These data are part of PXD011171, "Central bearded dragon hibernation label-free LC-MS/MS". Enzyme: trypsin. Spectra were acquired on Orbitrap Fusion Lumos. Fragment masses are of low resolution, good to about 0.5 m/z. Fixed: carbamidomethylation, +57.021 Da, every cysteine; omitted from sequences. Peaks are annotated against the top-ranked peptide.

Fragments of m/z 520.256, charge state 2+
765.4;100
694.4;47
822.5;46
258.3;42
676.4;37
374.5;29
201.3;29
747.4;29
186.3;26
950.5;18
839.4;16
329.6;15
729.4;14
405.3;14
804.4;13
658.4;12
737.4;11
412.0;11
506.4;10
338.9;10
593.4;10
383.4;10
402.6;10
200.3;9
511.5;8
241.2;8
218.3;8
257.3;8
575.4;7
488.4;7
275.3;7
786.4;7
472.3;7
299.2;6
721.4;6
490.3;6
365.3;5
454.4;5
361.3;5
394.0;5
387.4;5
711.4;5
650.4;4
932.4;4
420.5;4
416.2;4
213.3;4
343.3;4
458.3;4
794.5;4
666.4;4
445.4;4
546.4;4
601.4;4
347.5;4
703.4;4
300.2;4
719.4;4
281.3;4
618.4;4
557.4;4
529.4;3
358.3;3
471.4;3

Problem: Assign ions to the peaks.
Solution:
mz,ion
218.3,y2 +QA
275.3,y3 +G
405.3,b3 +KFE
506.4,b4 +T
593.4,b5 +S
694.4,b6 +T
765.4,b7 +A
383.4,b7^2
822.5,b8 +G
412.0,b8^2
950.5,b9 +Q
257.3,y3-18
618.4,y7-17
258.3,b2-18
387.4,b3-18
488.4,b4-18
575.4,b5-18
676.4,b6-18
804.4,b8-18
932.4,b9-18
666.4,a6
737.4,a7
794.5,a8
747.4,b7-18 or y8-17
511.5,p-18^2

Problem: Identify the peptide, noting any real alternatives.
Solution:
1. KFETSTAGQA (prob. 0.99)

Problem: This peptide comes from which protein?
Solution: Troponin I, cardiac muscle (TNNI3, A0ABM5EI20), residues 241 to 250.

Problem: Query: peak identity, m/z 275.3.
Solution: Ion: y3. m/z: 275.3. Corresponds to the last 3 residues (GQA), charge 1+.

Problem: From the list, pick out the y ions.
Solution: y2 and y3.